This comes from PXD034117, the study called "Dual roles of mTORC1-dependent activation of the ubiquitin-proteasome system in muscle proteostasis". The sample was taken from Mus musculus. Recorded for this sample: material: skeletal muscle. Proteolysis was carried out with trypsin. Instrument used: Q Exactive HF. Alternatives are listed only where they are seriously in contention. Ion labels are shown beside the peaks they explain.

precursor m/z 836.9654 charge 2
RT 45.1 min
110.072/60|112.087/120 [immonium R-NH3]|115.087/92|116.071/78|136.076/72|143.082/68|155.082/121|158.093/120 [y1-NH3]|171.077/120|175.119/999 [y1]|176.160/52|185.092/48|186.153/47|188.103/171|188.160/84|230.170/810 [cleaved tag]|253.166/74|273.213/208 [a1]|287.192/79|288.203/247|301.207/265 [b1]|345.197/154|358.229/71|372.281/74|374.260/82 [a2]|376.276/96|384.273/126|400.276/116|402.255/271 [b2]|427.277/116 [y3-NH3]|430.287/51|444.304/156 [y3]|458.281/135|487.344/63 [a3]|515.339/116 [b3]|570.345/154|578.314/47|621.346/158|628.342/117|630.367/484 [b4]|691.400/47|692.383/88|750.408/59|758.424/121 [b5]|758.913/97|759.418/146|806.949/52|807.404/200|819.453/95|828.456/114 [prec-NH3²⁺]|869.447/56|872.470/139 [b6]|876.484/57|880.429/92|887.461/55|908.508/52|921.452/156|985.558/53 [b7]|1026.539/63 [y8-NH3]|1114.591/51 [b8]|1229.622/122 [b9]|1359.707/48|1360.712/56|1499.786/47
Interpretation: (tmt)-ATIDQNLEDLRR
ID confidence: 0.99
Modifications: a TMT 6/10/11-plex tag on the N-terminus | Molecular formula: C67[13C]4H122N21[15N]O24 | Mass error: +3.3 ppm | Matched intensity: 52% | Bonds covered: 10 of 11 | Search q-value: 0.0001 | Protein match: Apolipoprotein A-IV (Apoa4, P06728) | Protein positions: 210-221 | Measured neutral mass: 1671.916 Da | Order taken from the database: L10-R11